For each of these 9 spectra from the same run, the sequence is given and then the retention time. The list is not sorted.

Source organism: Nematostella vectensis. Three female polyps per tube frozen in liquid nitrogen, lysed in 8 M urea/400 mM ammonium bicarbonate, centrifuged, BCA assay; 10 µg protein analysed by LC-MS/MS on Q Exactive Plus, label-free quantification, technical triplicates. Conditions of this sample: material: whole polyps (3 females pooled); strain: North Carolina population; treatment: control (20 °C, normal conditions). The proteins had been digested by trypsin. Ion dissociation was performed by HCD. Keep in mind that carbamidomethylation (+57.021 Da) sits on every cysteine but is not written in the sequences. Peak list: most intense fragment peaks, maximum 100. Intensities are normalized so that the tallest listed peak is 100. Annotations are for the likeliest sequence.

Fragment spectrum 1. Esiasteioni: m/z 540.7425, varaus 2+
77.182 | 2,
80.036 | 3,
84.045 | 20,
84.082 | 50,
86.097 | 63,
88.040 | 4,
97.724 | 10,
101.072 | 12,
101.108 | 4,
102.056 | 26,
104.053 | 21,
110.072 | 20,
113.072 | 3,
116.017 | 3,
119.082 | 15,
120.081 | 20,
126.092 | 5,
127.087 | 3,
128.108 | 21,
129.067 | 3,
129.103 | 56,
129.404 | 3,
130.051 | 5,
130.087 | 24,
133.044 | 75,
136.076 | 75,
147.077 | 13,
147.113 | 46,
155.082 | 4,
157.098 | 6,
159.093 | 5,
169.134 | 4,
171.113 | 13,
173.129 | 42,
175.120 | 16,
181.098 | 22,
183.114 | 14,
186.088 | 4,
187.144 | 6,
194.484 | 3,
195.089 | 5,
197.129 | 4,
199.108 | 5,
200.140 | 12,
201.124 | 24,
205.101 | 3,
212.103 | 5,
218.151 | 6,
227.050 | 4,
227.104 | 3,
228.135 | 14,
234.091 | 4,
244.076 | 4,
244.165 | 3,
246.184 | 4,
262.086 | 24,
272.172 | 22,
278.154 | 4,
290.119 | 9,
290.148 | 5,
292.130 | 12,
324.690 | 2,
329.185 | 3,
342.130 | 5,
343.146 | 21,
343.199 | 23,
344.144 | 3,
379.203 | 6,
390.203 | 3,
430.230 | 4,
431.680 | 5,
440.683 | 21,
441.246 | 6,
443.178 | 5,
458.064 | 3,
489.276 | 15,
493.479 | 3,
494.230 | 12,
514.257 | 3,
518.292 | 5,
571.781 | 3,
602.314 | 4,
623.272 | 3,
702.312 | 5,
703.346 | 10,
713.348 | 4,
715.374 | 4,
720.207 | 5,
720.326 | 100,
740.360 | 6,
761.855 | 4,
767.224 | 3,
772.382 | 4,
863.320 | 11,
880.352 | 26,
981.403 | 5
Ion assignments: 147.11 y1 +K; 278.15 y2 +M; 379.20 y3 +T; 494.23 y4 +D; 623.27 y5 +E; 720.33 y6 +P; 880.35 y7 +C; 440.68 y7^2+; 981.40 y8 +T; 201.12 b2 +VT; 129.10 y1-H2O; 130.09 y1-NH3; 702.31 y6-H2O; 431.68 y7-H2O^2+; 183.11 b2-H2O; 343.15 b3-H2O; 173.13 a2; 342.13 PED internal; 443.18 PEDT internal; 84.05 imm. E-H2O; 84.08 imm. K-NH3; 88.04 imm. D; 101.11 imm. K; 102.06 imm. E; 104.05 imm. M; 133.04 imm. C(cam)
Peptide matches:
#1 VTCPEDTMK, probability 0.99
tR = 37.9 min

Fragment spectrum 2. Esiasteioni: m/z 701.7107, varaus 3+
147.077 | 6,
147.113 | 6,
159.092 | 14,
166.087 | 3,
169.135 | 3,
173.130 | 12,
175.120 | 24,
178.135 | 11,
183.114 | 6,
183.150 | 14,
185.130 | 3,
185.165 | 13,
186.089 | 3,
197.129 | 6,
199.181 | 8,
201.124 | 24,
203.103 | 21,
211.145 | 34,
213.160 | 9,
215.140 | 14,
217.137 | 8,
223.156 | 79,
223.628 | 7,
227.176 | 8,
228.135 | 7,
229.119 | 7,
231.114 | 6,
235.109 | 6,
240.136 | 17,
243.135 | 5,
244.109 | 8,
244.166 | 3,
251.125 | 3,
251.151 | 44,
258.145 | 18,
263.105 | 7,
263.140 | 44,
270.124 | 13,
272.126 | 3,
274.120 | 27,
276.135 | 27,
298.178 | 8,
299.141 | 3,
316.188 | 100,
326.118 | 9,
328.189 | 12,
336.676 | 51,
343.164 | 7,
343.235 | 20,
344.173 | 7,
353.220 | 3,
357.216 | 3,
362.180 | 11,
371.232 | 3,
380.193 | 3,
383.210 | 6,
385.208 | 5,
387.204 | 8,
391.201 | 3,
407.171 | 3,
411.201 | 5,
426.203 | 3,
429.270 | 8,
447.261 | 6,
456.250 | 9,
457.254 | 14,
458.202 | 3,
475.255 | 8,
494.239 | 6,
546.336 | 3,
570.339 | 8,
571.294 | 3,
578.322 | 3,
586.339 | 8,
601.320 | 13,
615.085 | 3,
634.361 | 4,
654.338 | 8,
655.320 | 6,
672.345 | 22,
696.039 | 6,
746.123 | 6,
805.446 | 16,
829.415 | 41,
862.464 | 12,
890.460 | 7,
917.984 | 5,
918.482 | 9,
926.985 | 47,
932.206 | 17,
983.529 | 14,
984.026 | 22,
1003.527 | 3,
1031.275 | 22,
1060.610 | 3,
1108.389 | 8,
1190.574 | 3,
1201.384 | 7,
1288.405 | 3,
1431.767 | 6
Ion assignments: 175.12 y1 +R; 223.63 y3^2+ +RD; 672.35 y5 +PE; 336.68 y5^2+; 805.45 y13^2+; 862.46 y14^2+ +N; 926.99 y15^2+ +E; 983.53 y16^2+ +I; 251.15 b2 +HI; 380.19 b3 +E; 494.24 b4 +N; 890.46 b7 +PWL; 1431.77 b12; 654.34 y5-H2O; 655.32 y5-NH3; 917.98 y15-H2O^2+; 362.18 b3-H2O; 223.16 a2; 159.09 imm. W; 918.48 y15-H2O^2+ isotope; 984.03 y16^2+ isotope
Peptide matches:
#1 HIENPWLISILDPERDR, probability 0.99
tR = 115.8 min

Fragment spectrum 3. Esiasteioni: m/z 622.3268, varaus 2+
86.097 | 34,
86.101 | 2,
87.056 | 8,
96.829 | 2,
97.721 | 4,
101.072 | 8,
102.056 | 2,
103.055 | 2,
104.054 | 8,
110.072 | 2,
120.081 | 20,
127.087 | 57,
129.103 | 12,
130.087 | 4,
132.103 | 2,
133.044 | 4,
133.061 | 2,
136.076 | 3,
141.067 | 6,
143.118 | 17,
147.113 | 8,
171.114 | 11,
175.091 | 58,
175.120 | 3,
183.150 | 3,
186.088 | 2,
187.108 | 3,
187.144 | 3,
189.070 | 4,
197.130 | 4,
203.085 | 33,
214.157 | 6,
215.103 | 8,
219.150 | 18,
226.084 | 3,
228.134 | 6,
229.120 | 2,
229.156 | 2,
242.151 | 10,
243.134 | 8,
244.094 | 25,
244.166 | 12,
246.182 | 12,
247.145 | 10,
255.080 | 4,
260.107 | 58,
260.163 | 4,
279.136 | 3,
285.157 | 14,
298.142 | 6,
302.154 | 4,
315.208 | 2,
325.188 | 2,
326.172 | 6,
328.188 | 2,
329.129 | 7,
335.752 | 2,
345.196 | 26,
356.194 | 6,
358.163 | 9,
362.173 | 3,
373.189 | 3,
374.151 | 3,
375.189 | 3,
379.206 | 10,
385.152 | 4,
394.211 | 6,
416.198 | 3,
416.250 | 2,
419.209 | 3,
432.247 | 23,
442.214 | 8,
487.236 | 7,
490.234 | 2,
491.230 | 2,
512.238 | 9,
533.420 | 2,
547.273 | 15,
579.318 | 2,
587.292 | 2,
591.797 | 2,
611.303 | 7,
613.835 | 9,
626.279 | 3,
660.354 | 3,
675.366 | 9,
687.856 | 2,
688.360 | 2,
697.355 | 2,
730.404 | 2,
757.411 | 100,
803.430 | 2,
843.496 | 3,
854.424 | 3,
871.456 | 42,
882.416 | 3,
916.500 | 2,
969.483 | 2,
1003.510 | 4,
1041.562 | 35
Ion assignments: 147.11 y1 +K; 246.18 y2 +V; 432.25 y4 +GE; 547.27 y5 +D; 660.35 y6 +I; 757.41 y7 +P; 379.21 y7^2+; 871.46 y8 +N; 1041.56 y10 +GL; 203.09 b2 +AM; 260.11 b3 +G; 373.19 b4 +L; 487.24 b5 +N; 129.10 y1-H2O; 130.09 y1-NH3; 229.16 y2-NH3; 854.42 y8-NH3; 175.09 a2; 345.20 a4; 143.12 GL-CO internal; 171.11 GL internal; 189.07 MG internal; 228.13 LN internal; 229.12 ID internal; 285.16 GLN internal; 302.15 MGL internal; 325.19 LNP internal; 326.17 PID internal; 416.20 MGLN internal; 512.24 PIDGE internal; 611.30 PIDGEV internal; 86.10 imm. L/I; 87.06 imm. N; 102.06 imm. E; 104.05 imm. M
Peptide matches:
#1 AMGLNPIDGEVK, probability 0.99
tR = 78.6 min

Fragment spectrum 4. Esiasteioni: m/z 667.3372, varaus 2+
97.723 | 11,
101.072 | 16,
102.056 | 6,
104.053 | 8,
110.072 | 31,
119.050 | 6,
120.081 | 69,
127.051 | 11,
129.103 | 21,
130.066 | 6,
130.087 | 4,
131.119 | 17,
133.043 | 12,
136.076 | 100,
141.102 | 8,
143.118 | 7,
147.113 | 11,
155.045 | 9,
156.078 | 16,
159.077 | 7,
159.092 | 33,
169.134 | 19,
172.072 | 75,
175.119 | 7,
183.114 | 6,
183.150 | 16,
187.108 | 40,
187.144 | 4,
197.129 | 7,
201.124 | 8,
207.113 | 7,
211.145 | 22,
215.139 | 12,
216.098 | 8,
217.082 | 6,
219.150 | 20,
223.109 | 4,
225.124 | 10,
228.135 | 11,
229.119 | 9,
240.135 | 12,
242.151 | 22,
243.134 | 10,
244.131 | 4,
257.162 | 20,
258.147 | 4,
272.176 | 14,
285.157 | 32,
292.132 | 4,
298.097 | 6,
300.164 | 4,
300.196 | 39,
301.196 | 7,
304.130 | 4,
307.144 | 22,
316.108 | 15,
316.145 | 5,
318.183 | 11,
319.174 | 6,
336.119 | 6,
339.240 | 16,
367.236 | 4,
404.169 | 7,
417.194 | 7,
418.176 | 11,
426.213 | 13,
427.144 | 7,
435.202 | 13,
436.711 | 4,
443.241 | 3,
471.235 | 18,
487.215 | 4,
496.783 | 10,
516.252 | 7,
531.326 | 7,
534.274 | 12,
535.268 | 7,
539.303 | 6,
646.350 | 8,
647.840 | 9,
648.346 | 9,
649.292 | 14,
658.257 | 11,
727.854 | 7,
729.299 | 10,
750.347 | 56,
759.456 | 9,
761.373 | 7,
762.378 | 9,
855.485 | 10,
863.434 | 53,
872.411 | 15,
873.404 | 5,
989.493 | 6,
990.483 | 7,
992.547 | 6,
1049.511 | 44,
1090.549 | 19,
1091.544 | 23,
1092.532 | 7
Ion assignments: 147.11 y1 +K; 307.14 y2 +C; 435.20 y3 +Q; 534.27 y4 +V; 649.29 y5 +D; 750.35 y6 +T; 863.43 y7 +L; 1049.51 y8 +W; 172.07 b2 +GN; 285.16 b3 +I; 471.24 b4 +W; 129.10 y1-H2O; 130.09 y1-NH3; 417.19 y3-H2O; 418.18 y3-NH3; 316.15 y5-H2O^2+; 516.25 y8-H2O^2+; 155.05 b2-NH3; 257.16 a3; 443.24 a4; 101.07 imm. Q; 133.04 imm. C(cam); 159.09 imm. W
Peptide matches:
#1 GNIWLTDVQCK, probability 0.99
tR = 87.8 min

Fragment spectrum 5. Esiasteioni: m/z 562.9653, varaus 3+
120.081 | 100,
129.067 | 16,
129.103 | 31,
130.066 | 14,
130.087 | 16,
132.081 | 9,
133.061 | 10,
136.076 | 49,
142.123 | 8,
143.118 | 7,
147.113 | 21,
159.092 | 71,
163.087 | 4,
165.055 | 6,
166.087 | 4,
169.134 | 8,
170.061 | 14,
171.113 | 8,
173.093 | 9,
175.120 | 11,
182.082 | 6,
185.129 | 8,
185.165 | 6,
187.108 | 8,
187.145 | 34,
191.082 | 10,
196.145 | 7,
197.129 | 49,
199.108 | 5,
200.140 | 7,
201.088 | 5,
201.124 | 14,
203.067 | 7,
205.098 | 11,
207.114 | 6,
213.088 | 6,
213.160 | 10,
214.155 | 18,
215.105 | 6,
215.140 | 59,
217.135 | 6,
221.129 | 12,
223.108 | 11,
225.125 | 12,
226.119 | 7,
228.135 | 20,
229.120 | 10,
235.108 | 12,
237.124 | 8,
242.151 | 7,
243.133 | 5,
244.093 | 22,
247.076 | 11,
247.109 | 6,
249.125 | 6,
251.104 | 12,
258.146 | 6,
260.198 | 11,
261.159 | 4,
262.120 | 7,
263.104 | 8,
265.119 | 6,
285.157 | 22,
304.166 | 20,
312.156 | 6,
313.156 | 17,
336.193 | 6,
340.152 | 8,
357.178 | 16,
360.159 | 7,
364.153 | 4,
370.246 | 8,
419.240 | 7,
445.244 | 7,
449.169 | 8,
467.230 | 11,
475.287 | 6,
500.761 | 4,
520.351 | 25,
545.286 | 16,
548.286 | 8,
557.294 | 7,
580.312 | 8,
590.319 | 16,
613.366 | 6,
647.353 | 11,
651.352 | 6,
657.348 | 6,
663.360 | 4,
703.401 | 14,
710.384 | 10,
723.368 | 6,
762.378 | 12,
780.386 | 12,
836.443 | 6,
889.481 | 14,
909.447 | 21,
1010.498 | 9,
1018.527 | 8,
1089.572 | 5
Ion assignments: 147.11 y1 +K; 475.29 y4 +KAE; 590.32 y5 +D; 703.40 y6 +L; 889.48 y7 +W; 445.24 y7^2+; 1018.53 y8 +E; 1089.57 y9 +A; 545.29 y9^2+; 723.37 y12^2+ +DQL; 242.15 b2 +QI; 357.18 b3 +D; 129.10 y1-H2O; 130.09 y1-NH3; 258.15 y2-H2O; 130.07 y2-NH3^2+; 500.76 y8-H2O^2+; 657.35 y11-NH3^2+; 225.13 b2-NH3; 340.15 b3-NH3; 467.23 b4-H2O; 580.31 b5-H2O; 651.35 b6-H2O; 780.39 b7-H2O; 762.38 b13-NH3^2+; 214.16 a2; 557.29 parent-NH3^3+; 159.09 imm. W
Peptide matches:
#1 QIDQLAEWLDKAEK, probability 0.99
tR = 105.9 min

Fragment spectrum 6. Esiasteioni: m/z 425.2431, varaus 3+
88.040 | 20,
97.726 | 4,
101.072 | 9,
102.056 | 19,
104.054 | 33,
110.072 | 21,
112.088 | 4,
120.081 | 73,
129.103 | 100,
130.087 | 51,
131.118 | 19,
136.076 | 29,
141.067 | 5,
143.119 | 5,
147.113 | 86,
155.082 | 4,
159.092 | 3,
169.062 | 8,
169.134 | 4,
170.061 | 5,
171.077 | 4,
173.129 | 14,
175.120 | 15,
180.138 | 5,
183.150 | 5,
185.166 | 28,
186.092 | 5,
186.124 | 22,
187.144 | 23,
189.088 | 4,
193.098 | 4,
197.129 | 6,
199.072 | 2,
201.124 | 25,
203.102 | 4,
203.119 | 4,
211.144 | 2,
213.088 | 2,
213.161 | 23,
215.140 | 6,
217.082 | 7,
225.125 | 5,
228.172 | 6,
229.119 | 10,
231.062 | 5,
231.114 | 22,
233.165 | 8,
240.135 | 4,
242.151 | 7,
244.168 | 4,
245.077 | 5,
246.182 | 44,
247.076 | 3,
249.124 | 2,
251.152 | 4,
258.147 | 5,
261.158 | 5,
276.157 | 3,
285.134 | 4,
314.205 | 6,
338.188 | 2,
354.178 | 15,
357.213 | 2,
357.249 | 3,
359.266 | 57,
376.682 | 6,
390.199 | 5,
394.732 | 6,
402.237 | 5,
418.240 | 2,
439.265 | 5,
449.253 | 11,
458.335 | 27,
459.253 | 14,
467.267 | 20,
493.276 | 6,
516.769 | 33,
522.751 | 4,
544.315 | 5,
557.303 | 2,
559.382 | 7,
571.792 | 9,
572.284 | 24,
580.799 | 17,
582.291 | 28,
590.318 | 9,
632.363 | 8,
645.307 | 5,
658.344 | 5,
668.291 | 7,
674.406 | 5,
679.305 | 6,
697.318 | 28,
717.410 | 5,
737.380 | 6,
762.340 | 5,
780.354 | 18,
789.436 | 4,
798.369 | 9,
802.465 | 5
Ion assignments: 147.11 y1 +K; 246.18 y2 +V; 359.27 y3 +L; 180.14 y3^2+; 458.34 y4 +V; 559.38 y5 +T; 674.41 y6 +D; 789.44 y7 +D; 129.10 y1-H2O; 130.09 y1-NH3; 228.17 y2-H2O; 169.06 b2-H2O; 354.18 b4-H2O; 467.27 b5-H2O; 582.29 b6-H2O; 697.32 b7-H2O; 798.37 b8-H2O; 102.06 a1; 357.21 KLD internal; 88.04 imm. D
Peptide matches:
#1 EGGKLDDTVLVK, probability 0.99
tR = 46.3 min

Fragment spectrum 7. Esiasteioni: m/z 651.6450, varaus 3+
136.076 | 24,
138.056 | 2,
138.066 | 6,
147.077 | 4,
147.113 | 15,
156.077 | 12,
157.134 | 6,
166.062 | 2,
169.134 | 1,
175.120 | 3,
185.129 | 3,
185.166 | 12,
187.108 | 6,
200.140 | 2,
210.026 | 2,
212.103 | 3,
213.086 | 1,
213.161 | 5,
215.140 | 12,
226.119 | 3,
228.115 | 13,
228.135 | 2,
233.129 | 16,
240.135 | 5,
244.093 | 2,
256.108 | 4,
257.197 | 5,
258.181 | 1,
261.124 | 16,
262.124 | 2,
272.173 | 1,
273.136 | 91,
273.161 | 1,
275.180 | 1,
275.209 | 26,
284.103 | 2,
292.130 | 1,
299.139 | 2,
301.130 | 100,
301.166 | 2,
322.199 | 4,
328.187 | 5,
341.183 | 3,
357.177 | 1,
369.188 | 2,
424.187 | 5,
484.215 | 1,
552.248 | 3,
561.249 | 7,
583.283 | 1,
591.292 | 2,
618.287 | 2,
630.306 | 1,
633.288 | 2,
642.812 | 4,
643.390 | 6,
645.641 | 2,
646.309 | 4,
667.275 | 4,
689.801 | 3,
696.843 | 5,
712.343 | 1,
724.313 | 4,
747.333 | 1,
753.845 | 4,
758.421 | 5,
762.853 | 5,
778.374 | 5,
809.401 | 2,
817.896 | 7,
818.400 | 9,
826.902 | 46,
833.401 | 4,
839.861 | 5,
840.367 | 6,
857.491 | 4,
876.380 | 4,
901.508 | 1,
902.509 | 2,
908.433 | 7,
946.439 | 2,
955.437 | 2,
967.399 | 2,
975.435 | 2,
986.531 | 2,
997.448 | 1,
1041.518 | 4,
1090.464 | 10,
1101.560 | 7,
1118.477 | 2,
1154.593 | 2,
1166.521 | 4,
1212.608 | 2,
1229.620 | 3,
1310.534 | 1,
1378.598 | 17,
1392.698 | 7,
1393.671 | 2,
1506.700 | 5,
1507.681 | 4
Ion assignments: 147.11 y1 +K; 275.21 y2 +K; 643.39 y5 +RPD; 322.20 y5^2+; 758.42 y6 +D; 857.49 y7 +V; 986.53 y8 +E; 1101.56 y9 +D; 1229.62 y10 +Q; 696.84 y11^2+ +Y; 778.37 y12^2+ +Y; 826.90 y13^2+ +P; 908.43 y14^2+ +Y; 301.13 b2 +HY; 561.25 b4 +PY; 724.31 b5 +Y; 967.40 b7 +QD; 1310.53 b10 +EVD; 839.86 b13^2+ +RPD; 257.20 y2-H2O; 258.18 y2-NH3; 187.11 y3-NH3^2+; 817.90 y13-H2O^2+; 273.14 a2; 645.64 parent-H2O^3+; 213.09 PD internal; 233.13 YP-CO internal; 244.09 QD internal; 261.12 YP internal; 292.13 YQ internal; 341.18 PDK internal; 369.19 DRP internal; 424.19 YPY internal; 484.22 DRPD internal; 552.25 PYYQ internal; 667.28 PYYQD internal; 136.08 imm. Y; 818.40 y13-H2O^2+ isotope; 840.37 b13^2+ isotope
Peptide matches:
#1 HYPYYQDEVDRPDKK, probability 0.99
tR = 40.3 min

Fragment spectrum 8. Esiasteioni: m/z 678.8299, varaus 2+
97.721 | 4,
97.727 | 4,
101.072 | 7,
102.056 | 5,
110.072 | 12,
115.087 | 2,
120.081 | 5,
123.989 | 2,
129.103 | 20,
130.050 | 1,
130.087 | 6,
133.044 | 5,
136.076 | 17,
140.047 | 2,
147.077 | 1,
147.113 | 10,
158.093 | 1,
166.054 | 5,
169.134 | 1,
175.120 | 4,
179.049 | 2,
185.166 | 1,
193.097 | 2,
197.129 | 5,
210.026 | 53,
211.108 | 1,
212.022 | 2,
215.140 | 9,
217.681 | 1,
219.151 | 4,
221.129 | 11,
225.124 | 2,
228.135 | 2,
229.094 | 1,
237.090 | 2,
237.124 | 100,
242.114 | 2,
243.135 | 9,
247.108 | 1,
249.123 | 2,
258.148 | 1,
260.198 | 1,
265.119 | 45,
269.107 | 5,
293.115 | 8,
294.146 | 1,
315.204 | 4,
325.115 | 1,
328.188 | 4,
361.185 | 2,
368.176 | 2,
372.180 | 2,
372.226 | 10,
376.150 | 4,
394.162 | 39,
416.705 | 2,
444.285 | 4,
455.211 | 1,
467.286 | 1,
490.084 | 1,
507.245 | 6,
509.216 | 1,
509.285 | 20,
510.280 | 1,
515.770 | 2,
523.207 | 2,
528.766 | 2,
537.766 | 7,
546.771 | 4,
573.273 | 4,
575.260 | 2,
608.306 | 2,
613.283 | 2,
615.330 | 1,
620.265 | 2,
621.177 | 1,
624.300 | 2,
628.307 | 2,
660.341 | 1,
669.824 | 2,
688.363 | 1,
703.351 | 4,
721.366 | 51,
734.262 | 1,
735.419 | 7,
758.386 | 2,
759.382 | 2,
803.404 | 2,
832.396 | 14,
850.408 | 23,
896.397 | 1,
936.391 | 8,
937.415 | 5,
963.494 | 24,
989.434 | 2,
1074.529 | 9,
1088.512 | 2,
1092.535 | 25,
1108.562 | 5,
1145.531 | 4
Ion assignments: 147.11 y1 +K; 315.20 y3 +PA; 372.23 y4 +G; 509.29 y5 +H; 721.37 y7 +PD; 361.19 y7^2+; 850.41 y8 +E; 963.49 y9 +I; 1092.54 y10 +E; 546.77 y10^2+; 628.31 y11^2+ +Y; 265.12 b2 +TY; 394.16 b3 +E; 507.25 b4 +I; 129.10 y1-H2O; 130.09 y1-NH3; 703.35 y7-H2O; 832.40 y8-H2O; 416.71 y8-H2O^2+; 1074.53 y10-H2O; 537.77 y10-H2O^2+; 247.11 b2-H2O; 376.15 b3-H2O; 237.12 a2; 669.82 parent-H2O^2+; 215.14 EI-CO internal; 225.12 EI-H2O internal; 243.14 EI internal; 293.12 YE internal; 372.18 EIE internal; 575.26 PDHGPA internal; 102.06 imm. E; 110.07 imm. H; 136.08 imm. Y
Peptide matches:
#1 TYEIEPDHGPAK, probability 0.99
tR = 40.9 min

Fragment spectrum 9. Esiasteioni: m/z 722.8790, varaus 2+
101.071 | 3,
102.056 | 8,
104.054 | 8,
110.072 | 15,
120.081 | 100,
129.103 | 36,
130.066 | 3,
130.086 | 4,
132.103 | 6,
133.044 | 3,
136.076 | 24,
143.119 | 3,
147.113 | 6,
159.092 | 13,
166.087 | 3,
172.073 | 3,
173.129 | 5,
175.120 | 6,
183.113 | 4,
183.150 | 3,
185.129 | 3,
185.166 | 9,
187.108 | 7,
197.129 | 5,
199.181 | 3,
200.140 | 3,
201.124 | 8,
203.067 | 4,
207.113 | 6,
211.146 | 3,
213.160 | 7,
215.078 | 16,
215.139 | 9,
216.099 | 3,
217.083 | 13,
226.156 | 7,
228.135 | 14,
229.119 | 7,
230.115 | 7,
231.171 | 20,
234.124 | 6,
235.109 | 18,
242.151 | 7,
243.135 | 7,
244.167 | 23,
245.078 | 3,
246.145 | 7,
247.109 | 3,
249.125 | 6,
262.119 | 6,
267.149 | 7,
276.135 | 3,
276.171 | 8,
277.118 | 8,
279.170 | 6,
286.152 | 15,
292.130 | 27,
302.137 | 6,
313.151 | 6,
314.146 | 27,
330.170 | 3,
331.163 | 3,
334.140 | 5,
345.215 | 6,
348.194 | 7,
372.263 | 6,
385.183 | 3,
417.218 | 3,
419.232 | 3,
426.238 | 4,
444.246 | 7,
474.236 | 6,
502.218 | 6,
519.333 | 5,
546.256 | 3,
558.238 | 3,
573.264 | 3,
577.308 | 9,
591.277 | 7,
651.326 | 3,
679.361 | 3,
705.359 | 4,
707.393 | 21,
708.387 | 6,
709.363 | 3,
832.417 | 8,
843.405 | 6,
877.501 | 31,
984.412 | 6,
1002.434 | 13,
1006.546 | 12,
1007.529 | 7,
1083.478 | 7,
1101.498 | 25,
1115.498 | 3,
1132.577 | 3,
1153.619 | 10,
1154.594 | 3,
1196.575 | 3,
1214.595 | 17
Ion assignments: 147.11 y1 +K; 244.17 y2 +P; 372.26 y3 +K; 519.33 y4 +F; 707.39 y6 +GM; 877.50 y8 +GI; 1006.55 y9 +E; 1153.62 y10 +F; 577.31 y10^2+; 679.36 y12^2+ +GF; 292.13 b3 +SGF; 129.10 y1-H2O; 130.09 y1-NH3; 226.16 y2-H2O; 228.14 GIG internal; 334.14 FEG internal; 102.06 imm. E; 104.05 imm. M; 120.08 imm. F
Peptide matches:
#1 SGFFEGIGMFKPK, probability 0.90
tR = 103.0 min